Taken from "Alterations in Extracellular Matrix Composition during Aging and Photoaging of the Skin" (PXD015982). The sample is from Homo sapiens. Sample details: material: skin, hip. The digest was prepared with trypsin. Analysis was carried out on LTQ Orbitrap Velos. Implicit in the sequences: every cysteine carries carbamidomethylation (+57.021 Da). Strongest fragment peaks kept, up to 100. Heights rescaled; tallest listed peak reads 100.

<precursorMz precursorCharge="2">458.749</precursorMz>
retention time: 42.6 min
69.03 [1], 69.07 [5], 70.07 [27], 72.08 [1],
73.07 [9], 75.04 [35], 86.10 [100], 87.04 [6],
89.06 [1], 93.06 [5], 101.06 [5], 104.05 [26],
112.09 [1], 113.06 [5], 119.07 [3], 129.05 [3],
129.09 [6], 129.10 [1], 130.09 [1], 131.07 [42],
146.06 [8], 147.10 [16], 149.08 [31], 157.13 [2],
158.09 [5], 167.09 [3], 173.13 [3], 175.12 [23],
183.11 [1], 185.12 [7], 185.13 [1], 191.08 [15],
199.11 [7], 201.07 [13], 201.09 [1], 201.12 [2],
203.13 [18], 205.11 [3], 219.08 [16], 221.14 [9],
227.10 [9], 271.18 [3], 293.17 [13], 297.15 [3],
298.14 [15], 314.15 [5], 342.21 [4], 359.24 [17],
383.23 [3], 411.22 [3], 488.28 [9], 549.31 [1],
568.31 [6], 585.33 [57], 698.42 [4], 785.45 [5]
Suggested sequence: MSIPEALR (99%)
Formula: C39H69N11O12S
Calculated mass: 915.4848 Da
Explained intensity: 63%
Backbone bonds with an ion: 6 of 7
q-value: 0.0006
Protein match: Epiplakin (EPPK1, P58107)
Protein's organism: Homo sapiens
Observed mass: 915.483 Da
Peaks accounted for: 70.07: P immonium, 86.10: L/I immonium, 104.05: M immonium, 112.09: R-17 immonium, 158.09: y1-17, 173.13: int SI-28, 175.12: y1, 183.11: int SI-18, 191.08: a2, 199.11: int PE-28, 201.07: b2-18, 201.09: int EA, 201.12: int SI, 219.08: b2, 227.10: int PE, 271.18: y2-17, 293.17: y5^2, 298.14: int PEA, 314.15: b3-18, 342.21: y3-17, 359.24: y3, 411.22: int IPEA, 488.28: y4, 568.31: y5-17, 585.33: y5, 698.42: y6, 785.45: y7